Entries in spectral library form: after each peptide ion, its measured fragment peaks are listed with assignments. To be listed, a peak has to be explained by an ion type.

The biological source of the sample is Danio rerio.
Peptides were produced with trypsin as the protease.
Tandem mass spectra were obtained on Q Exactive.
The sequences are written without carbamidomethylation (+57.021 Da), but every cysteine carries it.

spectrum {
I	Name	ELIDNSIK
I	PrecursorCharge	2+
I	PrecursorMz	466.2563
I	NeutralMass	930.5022
# 质荷比,相对强度,归属
689.380,93,y6
576.297,191,y5
461.270,75,y4
430.189,28,internal-IDNS
347.228,29,y3
317.109,32,internal-DNS
299.098,37,internal-DNS-H2O
260.196,41,y2
243.133,38,b2
229.117,26,internal-ID
225.123,31,b2-H2O
215.138,177,a2
201.123,66,internal-SI
173.128,270,internal-SI-CO
147.112,124,y1
130.086,70,y1-NH3
129.102,118,y1-H2O
102.055,51,a1
87.056,21,N immonium
86.097,1000,L/I immonium
84.081,72,K-NH3 immonium
84.045,61,E-H2O immonium
}
Reliability: strong

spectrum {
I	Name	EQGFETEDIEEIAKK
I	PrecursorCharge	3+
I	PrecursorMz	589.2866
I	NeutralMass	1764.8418
# 质荷比,相对强度,归属
1175.610,159,y10
1074.559,222,y9
945.522,340,y8
928.500,151,y8-NH3
717.412,573,y6
643.824,237,y11-H2O++
459.327,173,y4
346.243,234,y3
297.118,301,b3-H2O
275.207,197,y2
240.097,533,b2-H2O
147.112,755,y1
130.086,506,y1-NH3
129.102,1000,y1-H2O
}
Reliability: very strong

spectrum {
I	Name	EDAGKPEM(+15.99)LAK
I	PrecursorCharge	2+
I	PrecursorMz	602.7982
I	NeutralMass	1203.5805
# 质荷比,相对强度,归属
889.487,62,y8
825.479,64,y8-CH4SO
704.364,500,y6
640.366,404,y6-CH4SO
593.794,65,p-H2O++
570.796,193,p-CH4SO++
558.262,59,internal-PEM(+15.99)LA
487.221,52,internal-PEM(+15.99)L
480.763,122,y9++
448.762,70,y9-CH4SO++
414.270,50,y4-CH4SO
374.138,85,internal-PEM(+15.99)
355.123,40,b4-H2O
331.234,53,y3
298.104,76,b3-H2O
257.161,77,internal-AGK
245.076,164,b2
227.067,129,b2-H2O
218.150,149,y2
217.083,58,a2
201.123,44,y2-NH3
147.113,398,y1
130.086,154,y1-NH3
129.102,1000,y1-H2O
102.055,74,a1
86.097,153,L/I immonium
84.081,235,K-NH3 immonium
84.045,55,E-H2O immonium
}
Reliability: very strong

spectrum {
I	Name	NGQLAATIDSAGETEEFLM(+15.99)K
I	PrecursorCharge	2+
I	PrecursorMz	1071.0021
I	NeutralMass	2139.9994
# 质荷比,相对强度,归属
1664.809,192,y16-CH4SO
1657.756,321,y15
1593.774,168,y15-CH4SO
1421.687,223,y13-CH4SO
1372.589,251,y12
1308.590,261,y12-CH4SO
1257.567,226,y11
1099.501,250,y9
849.431,173,y7-CH4SO
683.343,172,y5
639.311,164,b7-NH3
467.226,211,b5-NH3
413.215,282,b4
300.130,1000,b3
294.147,215,y2
283.103,401,b3-NH3
147.113,272,y1
}
Reliability: strong